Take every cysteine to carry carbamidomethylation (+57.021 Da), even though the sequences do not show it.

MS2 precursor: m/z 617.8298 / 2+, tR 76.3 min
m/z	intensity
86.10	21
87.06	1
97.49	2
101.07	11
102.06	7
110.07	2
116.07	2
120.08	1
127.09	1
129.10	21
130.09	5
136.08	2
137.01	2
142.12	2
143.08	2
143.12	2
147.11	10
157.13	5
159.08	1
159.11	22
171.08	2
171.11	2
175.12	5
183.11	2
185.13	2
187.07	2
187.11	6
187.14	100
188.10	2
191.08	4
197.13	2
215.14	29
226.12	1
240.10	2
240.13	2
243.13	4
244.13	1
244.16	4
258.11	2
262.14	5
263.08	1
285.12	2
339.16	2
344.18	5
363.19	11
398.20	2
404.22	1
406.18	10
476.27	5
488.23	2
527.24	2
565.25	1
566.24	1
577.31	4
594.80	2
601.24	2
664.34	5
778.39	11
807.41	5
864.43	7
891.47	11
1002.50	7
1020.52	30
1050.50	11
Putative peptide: TIELNSTITDK (confidence 99%)
Modifications: none | Chemical formula: C52H91N13O21 | Theoretical neutral mass: 1233.6452 Da | Precursor error: -0.2 ppm | Bonds covered: 9 of 10 | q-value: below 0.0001 | Measured neutral mass: 1233.645 Da | Order taken from the database: T1-I2
Peak identities:
86.10	imm L/I
87.06	imm N
102.06	imm E
129.10	y1-H2O
130.09	y1-NH3
147.11	y1
187.14	a2
197.13	b2-H2O
215.14	b2
243.13	internal IE
244.13	y2-H2O
262.14	y2
344.18	b3
363.19	y3
476.27	y4
577.31	y5
664.34	y6
778.39	y7
891.47	y8
1002.50	y9-H2O
1020.52	y9

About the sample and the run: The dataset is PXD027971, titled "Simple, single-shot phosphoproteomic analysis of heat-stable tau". Species listed for the study: Macaca mulatta and Rattus norvegicus. Conditions of this sample: material: dorsolateral prefrontal cortex; time: 19.5 years of age; age group: aged, low tau phosphorylation; extract: heat-stable fraction, total lysate (unenriched). The proteins underwent trypsin digestion. Instrument: Q Exactive.